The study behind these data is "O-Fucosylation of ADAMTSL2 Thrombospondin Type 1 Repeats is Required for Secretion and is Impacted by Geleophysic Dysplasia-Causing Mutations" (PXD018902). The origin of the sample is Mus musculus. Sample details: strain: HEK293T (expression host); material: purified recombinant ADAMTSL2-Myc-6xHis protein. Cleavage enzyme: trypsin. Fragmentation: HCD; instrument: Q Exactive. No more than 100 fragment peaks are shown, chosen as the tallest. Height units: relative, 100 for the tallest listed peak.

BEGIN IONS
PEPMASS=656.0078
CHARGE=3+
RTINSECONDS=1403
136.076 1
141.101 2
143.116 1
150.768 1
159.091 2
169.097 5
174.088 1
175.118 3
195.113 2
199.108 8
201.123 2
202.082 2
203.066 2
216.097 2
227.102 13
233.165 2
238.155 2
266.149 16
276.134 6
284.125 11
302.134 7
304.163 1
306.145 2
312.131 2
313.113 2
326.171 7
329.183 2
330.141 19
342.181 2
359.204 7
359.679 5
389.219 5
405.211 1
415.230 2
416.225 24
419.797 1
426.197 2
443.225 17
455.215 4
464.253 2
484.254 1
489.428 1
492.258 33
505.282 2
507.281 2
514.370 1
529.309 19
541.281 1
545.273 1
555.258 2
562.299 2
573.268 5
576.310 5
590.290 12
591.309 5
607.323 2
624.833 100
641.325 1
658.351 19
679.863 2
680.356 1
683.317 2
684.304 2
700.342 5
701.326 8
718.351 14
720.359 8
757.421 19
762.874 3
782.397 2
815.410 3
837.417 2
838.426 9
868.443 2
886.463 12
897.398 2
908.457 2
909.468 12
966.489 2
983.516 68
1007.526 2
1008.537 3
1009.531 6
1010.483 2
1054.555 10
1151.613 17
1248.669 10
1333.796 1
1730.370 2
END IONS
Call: NSQLFQPPAPEVELGPSR - very strong
Modified residues: none
Mass error: +3.0 ppm
Source protein: ADAMTS-like protein 2 (Adamtsl2, Q7TSK7)
Position in protein: 389-406
Precursor neutral mass: 1965.002 Da
Peptide ends: one end was not made by the enzyme
Residues whose order the peaks leave open: N1-S2, P16-S17
Ions assigned: internal PA-CO = 141.10, internal PA = 169.10, a(2) = 174.09, y(1) = 175.12, internal PP = 195.11, internal PE-CO = 199.11, b(2) = 202.08, internal SQ = 216.10, internal PE = 227.10, internal PPA = 266.15, internal FQ = 276.13, b(3)-H2O = 312.13, b(3)-NH3 = 313.11, internal PEV = 326.17, internal SQL = 329.18, b(3) = 330.14, y(3)-NH3 = 342.18, y(3) = 359.20, internal QLF = 389.22, a(4) = 415.23, y(4) = 416.23, b(4)-NH3 = 426.20, b(4) = 443.23, internal PEVE = 455.22, y(9)^2+ = 492.26, y(5) = 529.31, a(5) = 562.30, b(5)-NH3 = 573.27, y(11)^2+ = 576.31, b(5) = 590.29, y(12)^2+ = 624.83, y(6)-NH3 = 641.33, y(6) = 658.35, y(13)-H2O^2+ = 679.86, b(6)-H2O = 700.34, b(6)-NH3 = 701.33, b(6) = 718.35, y(7) = 757.42, b(7) = 815.41, y(8) = 886.46, y(9)-NH3 = 966.49, y(9) = 983.52, y(10) = 1054.56, y(11) = 1151.61, y(12) = 1248.67